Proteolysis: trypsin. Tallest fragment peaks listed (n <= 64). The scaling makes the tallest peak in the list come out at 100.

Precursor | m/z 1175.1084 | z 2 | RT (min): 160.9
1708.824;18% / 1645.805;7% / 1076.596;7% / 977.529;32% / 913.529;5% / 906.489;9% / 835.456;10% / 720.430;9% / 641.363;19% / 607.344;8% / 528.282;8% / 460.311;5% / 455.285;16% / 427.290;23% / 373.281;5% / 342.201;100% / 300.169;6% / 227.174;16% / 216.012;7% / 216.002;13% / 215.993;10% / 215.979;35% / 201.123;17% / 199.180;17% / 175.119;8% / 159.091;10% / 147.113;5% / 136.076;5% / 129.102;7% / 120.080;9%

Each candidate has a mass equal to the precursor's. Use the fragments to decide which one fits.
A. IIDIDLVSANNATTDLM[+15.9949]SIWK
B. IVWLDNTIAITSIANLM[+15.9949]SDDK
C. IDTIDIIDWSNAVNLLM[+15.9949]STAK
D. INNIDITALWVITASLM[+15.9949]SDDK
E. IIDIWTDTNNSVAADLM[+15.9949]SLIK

E (IIDIWTDTNNSVAADLM[+15.9949]SLIK). Matched ions (b and y): 4 for A, 1 for B, 1 for C, 1 for D and 14 for E.

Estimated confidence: almost certain, 99%
Peak identities:
ion	m/z
y1-H2O+	129.102
y1+	147.113
Imm-W	159.091
a2+	199.180
internal SL	201.123
b2+	227.174
internal IW	300.169
b3+	342.201
y3+	373.281
a4+	427.290
b4+	455.285
y4+	460.311
internal IDIW	528.282
y5+	607.344
b5+	641.363
y6+	720.430
y7+	835.456
y8+	906.489
y9-CH4SO+	913.529
y9+	977.529
y10+	1076.596
y16+	1708.824